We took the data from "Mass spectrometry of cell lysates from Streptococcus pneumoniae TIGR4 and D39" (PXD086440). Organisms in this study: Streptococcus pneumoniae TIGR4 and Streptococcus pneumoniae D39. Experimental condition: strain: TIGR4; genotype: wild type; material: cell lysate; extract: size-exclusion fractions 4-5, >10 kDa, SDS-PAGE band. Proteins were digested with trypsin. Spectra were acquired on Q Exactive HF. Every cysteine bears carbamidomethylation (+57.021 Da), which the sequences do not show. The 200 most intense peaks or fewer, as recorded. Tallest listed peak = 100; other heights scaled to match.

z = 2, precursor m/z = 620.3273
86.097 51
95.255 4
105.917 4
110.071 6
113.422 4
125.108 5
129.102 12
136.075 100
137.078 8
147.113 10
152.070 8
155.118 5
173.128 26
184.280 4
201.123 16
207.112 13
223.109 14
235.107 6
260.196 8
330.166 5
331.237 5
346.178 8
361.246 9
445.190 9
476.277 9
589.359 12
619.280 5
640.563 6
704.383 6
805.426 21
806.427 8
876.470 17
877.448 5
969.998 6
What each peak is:
mz,ion
86.097,imm L/I
129.102,y1-18
136.075,imm Y
137.078,imm Y iso1
147.113,y1
173.128,a2
201.123,b2
207.112,internal YA-28
235.107,internal YA
260.196,y2
330.166,internal TDL
346.178,b3-18
361.246,y3
445.190,internal TDLD
476.277,y4
589.359,y5
704.383,y6
805.426,y7
806.427,y7 iso1
876.470,y8
Candidate: LSYATDLDTLK - 99%
Elemental formula: C55H90N12O20
Calculated mass: 1238.6394 Da
Share of listed intensity explained: 81%
Cleavages seen: 9 of 10
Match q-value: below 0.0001
From protein: Aminotransferase (aspC, A0A0H2ZNI6)
Position in protein: 370-380
Order not fixed by the main ion series: L1-S2